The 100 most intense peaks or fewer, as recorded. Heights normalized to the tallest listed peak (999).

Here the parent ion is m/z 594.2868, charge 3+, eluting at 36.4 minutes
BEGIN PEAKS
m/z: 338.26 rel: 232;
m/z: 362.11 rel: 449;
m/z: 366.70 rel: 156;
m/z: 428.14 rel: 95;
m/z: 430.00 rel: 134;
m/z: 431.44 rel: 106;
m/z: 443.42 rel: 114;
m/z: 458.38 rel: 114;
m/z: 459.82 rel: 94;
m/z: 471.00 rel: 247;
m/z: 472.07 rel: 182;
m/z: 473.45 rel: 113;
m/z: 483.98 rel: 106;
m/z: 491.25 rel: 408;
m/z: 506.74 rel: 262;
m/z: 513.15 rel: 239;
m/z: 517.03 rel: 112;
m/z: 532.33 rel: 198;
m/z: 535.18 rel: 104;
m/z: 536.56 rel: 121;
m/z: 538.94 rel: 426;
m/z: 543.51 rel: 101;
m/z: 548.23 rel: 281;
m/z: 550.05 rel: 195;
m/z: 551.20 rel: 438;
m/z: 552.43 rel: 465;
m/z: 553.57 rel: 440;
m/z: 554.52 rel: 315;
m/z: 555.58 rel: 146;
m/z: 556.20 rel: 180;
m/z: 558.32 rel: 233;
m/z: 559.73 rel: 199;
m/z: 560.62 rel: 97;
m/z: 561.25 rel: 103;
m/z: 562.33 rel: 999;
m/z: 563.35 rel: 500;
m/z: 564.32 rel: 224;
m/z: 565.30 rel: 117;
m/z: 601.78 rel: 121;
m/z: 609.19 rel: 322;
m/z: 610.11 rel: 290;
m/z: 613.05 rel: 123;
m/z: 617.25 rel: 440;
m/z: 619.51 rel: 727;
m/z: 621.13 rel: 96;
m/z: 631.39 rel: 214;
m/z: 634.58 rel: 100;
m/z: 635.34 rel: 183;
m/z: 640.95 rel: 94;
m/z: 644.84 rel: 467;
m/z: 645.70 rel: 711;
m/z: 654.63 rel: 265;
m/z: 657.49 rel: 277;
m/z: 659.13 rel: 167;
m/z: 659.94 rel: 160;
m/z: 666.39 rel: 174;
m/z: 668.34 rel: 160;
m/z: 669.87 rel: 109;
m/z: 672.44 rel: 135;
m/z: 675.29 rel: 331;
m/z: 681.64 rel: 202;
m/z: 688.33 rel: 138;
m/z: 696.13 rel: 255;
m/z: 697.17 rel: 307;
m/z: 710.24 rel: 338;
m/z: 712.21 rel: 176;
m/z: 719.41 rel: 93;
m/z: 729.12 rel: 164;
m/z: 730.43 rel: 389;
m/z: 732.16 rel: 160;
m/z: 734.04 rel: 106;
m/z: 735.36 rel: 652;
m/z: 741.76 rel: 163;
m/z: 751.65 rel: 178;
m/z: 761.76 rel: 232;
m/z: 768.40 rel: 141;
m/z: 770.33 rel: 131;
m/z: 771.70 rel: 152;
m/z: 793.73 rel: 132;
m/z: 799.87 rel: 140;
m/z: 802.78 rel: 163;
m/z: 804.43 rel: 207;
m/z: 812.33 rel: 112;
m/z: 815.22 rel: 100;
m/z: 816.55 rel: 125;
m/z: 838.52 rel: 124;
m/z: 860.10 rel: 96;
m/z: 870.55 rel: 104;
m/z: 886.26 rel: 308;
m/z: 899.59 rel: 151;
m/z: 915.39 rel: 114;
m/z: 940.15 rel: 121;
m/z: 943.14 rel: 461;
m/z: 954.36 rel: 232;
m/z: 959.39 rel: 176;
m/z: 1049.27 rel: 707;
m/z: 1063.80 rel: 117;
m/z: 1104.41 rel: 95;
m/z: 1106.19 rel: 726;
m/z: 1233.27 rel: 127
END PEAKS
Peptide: (cam)-AGLEQGSDAGYLAESQK
Confidence: 65%
Next best: AGLE(cam)QGSDAGYLAESQK (5%)
The site of the modification is ambiguous.
Precursor neutral mass: 1779.839 Da
Peak annotations (first sequence): 362.11 (y3) | 491.25 (y4) | 562.33 (y5) | 675.29 (y6) | 838.52 (y7) | 483.98 (y9 2+) | 741.76 (y14 2+) | 428.14 (b4) | 556.20 (b5) | 815.22 (b8) | 886.26 (b9) | 943.14 (b10) | 1106.19 (b11) | 645.70 (b13 2+) | 710.24 (b14 2+) | 563.35 (y5 isotope)

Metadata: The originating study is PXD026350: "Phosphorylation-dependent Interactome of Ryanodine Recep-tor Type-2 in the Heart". The biological source of the sample is Mus musculus. Experimental condition: material: heart ventricle lysate. The protein sample was treated with trypsin for digestion. Fragmentation: CID; instrument: LTQ Orbitrap Discovery. Fragment m/z values are accurate only to about 0.5.